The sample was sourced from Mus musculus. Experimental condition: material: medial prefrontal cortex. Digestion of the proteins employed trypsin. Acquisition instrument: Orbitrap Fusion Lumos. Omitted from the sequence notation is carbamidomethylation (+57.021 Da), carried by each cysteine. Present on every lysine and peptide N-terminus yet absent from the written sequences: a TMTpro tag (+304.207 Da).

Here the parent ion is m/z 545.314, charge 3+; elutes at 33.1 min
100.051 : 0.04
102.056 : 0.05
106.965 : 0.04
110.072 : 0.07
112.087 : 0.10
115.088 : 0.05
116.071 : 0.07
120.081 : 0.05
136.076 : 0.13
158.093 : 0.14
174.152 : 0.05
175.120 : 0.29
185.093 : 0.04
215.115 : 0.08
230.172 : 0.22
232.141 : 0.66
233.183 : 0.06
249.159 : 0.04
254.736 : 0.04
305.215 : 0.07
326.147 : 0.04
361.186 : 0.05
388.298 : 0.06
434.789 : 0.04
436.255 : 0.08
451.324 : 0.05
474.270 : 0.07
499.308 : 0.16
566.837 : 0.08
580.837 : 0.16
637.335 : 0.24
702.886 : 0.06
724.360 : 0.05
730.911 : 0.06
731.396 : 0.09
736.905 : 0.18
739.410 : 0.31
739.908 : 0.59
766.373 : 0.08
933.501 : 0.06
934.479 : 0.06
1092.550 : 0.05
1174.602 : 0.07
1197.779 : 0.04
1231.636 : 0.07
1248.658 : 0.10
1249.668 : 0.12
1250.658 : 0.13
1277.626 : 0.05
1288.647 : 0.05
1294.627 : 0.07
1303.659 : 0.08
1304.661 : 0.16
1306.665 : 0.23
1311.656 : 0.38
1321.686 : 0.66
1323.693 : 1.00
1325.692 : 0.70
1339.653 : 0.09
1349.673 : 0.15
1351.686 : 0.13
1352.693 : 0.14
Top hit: MKEYLEGR [confident, 99%]
Chemical formula: C60[13C]14H122N14[15N]4O20S | Matched intensity: 26% | Measured neutral mass: 1632.920 Da | Order not shown by the fragments: none
Annotated peaks:
ion	m/z
y1	175.120
y2	232.141
y3	361.186
y4	474.270
y5	637.335
y6	766.373
b1	436.255
b2(2+)	434.789
b3(2+)	499.308
b4(2+)	580.837
y1-17	158.093
y2-17	215.115
imm(E)	102.056
imm(R-17)	112.087
imm(Y)	136.076
intact tag	305.215